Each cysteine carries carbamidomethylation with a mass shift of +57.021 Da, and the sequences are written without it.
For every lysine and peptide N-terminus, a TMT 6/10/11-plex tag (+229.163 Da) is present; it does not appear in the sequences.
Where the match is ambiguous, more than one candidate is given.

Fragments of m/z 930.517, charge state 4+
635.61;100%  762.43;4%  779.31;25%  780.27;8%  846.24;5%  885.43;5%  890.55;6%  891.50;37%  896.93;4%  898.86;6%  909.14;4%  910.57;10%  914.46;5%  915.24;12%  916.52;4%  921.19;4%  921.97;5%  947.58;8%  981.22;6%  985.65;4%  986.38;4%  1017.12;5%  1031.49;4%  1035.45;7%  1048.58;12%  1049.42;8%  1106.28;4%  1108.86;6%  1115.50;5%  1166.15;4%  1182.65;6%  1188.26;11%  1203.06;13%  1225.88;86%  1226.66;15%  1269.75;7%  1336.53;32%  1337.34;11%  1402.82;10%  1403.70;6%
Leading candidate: EEYQPATPGLGMFVEVKDPEDKVILAR
Confidence in the match: highly likely, 90%
Modifications: only the fixed ones
Monoisotopic mass: 3718.0260 Da
Taxon: Rattus norvegicus
Precursor neutral mass: 3718.039 Da
Stretches of unproven order: E1-Q4, P5-A6, P8-L10, G11-M12, V16-D18, P19-R27
Ion assignments:
635.61 y9++
762.43 b4-NH3
779.31 b4
780.27 b4 13C
891.50 y20+++
910.57 y6-H2O
921.19 y12++
947.58 b6
985.65 y13++
1031.49 b7-NH3
1035.45 y14++
1048.58 b7
1049.42 b7 13C
1108.86 y15++
1203.06 y17++
1225.88 b18++
1269.75 y9
1336.53 y20++

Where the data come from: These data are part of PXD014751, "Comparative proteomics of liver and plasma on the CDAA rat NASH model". Taxon: Rattus norvegicus. Experimental condition: strain: Han Wistar (RjHan:WI); time: 12 weeks on diet; diet: CDAA and CSAA animals mixed in one TMT plex. The digesting enzyme was trypsin. The fragmentation method was CID, and the measurements were made on Orbitrap Fusion Lumos. Low-resolution MS/MS; allow 0.5 m/z on fragment masses.